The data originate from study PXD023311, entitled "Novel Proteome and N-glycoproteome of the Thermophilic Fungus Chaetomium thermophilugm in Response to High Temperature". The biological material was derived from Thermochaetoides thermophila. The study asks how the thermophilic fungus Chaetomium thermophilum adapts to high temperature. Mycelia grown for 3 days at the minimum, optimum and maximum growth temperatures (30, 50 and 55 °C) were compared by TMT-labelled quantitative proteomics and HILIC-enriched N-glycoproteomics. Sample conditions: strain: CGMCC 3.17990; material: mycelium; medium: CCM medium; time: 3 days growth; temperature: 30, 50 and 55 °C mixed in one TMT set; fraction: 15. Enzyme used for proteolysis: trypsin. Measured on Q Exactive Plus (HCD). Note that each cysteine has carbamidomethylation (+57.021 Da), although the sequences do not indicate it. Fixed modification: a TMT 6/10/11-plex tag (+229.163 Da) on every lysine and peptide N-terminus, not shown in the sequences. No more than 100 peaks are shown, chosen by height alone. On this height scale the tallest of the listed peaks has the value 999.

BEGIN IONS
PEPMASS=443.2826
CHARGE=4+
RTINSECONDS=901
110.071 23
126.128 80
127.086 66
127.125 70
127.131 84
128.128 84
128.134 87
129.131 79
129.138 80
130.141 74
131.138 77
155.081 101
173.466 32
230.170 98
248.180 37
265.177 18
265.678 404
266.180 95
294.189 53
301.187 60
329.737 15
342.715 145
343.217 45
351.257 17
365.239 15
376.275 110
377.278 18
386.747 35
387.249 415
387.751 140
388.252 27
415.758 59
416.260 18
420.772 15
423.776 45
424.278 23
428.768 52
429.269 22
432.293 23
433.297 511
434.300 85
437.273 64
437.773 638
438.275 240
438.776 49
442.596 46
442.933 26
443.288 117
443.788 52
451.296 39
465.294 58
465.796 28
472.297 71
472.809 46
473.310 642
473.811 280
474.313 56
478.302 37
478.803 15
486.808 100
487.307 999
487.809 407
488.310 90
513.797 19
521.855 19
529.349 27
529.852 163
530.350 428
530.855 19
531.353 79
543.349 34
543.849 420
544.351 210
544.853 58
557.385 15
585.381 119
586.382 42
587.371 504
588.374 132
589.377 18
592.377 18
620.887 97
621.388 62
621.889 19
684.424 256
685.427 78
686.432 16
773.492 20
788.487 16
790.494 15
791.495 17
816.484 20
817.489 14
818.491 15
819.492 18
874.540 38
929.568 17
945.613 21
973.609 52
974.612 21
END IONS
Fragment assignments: 376.275 -> y1 +K, 433.297 -> y2 +G, 530.350 -> y3 +P, 265.678 -> y3++, 587.371 -> y4 +G, 294.189 -> y4++, 684.424 -> y5 +P, 342.715 -> y5++, 329.737 -> b2++ +AK, 773.492 -> b3 +D, 387.249 -> b3++, 874.540 -> b4 +T, 437.773 -> b4++, 973.609 -> b5 +V, 487.307 -> b5++, 543.849 -> b6++ +I, 592.377 -> b7++ +P, 620.887 -> b8++ +G, 428.768 -> b4-H2O++, 478.302 -> b5-H2O++, 945.613 -> a5, 127.086 -> int(PG-CO), 155.081 -> int(PG), 230.170 -> whole tag, 126.128 -> tag reporter, 127.125 -> tag reporter, 127.131 -> tag reporter, 128.128 -> tag reporter, 128.134 -> tag reporter, 129.131 -> tag reporter, 129.138 -> tag reporter, 130.141 -> tag reporter, 131.138 -> tag reporter, 266.180 -> y3++ 13C, 343.217 -> y5++ 13C, 377.278 -> y1 13C, 387.751 -> b3++ 13C, 388.252 -> b3++ 13C2, 429.269 -> b4-H2O++ 13C, 434.300 -> y2 13C, 438.275 -> b4++ 13C, 438.776 -> b4++ 13C2, 478.803 -> b5-H2O++ 13C, 487.809 -> b5++ 13C, 488.310 -> b5++ 13C2, 531.353 -> y3 13C, 544.351 -> b6++ 13C, 544.853 -> b6++ 13C2, 588.374 -> y4 13C, 589.377 -> y4 13C2, 621.388 -> b8++ 13C, 621.889 -> b8++ 13C2, 685.427 -> y5 13C, 686.432 -> y5 13C2, 974.612 -> b5 13C
Possible peptides:
- AKDTVIPGPGK [99%]
Chemical formula: C72[13C]12H143N16[15N]3O21; Calculated mass: 1769.1020 Da; Matched intensity: 76%; Backbone bonds with an ion: 9 of 10; Source protein: Isocitrate dehydrogenase [NADP] (CTHT_0046180, G0S9K2); Protein's organism: Chaetomium thermophilum; Measured neutral mass: 1769.101 Da; Order not shown by the fragments: A1-K2